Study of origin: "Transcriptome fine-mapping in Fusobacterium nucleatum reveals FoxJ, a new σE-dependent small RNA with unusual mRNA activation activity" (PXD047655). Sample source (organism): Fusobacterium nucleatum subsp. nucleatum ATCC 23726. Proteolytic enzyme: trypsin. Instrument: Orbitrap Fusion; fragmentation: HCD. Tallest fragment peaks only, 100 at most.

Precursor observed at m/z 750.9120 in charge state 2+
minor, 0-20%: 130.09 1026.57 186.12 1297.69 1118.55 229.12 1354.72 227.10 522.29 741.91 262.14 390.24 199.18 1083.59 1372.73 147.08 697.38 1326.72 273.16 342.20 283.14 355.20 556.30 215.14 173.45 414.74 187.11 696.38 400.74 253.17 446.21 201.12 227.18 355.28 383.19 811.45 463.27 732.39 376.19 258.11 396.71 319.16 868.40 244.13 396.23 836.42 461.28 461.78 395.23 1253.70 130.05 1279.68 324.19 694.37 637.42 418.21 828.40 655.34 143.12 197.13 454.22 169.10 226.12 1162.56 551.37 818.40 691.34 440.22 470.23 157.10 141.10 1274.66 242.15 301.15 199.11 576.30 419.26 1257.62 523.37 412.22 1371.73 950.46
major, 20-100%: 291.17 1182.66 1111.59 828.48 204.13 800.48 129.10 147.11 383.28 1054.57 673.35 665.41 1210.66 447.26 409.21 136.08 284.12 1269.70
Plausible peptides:
- ILRPANYPEGVSGK [99%]
Mods: none
Calculated monoisotopic mass: 1499.8096 Da
Precursor mass error: -0.1 ppm
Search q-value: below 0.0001
Protein: Putative metallophosphoesterase (HMPREF0397_1878, D5RF93)
Residues: 83-96
Organism: Fusobacterium nucleatum
Precursor neutral mass: 1499.809 Da
Residues whose order the peaks leave open: P4-A5
Fragment ions: 147.11 = y1 +K; 204.13 = y2 +G; 291.17 = y3 +S; 390.24 = y4 +V; 447.26 = y5 +G; 576.30 = y6 +E; 673.35 = y7 +P; 836.42 = y8 +Y; 950.46 = y9 +N; 1118.55 = y11 +PA; 1274.66 = y12 +R; 694.37 = y13++ +L; 227.18 = b2 +IL; 383.28 = b3 +R; 551.37 = b5 +PA; 665.41 = b6 +N; 828.48 = b7 +Y; 414.74 = b7++; 463.27 = b8++ +P; 1054.57 = b9 +E; 1111.59 = b10 +G; 556.30 = b10++; 1210.66 = b11 +V; 1297.69 = b12 +S; 1354.72 = b13 +G; 129.10 = y1-H2O; 130.09 = y1-NH3; 186.12 = y2-H2O; 187.11 = y2-NH3; 273.16 = y3-H2O; 655.34 = y7-H2O; 1257.62 = y12-NH3; 811.45 = b7-NH3; 1279.68 = b12-H2O; 199.18 = a2; 355.28 = a3; 523.37 = a5; 637.42 = a6; 800.48 = a7; 1026.57 = a9; 1083.59 = a10; 1182.66 = a11; 1269.70 = a12; 1326.72 = a13; 741.91 = prec-H2O++; 141.10 = internal PA-CO; 157.10 = internal GV; 169.10 = internal PA; 199.11 = internal PE-CO; 226.12 = internal GVS-H2O; 227.10 = internal PE; 244.13 = internal GVS; 283.14 = internal PAN; 284.12 = internal PEG; 301.15 = internal GVSG; 383.19 = internal PEGV; 446.21 = internal PANY; 470.23 = internal PEGVS; 136.08 = immonium Y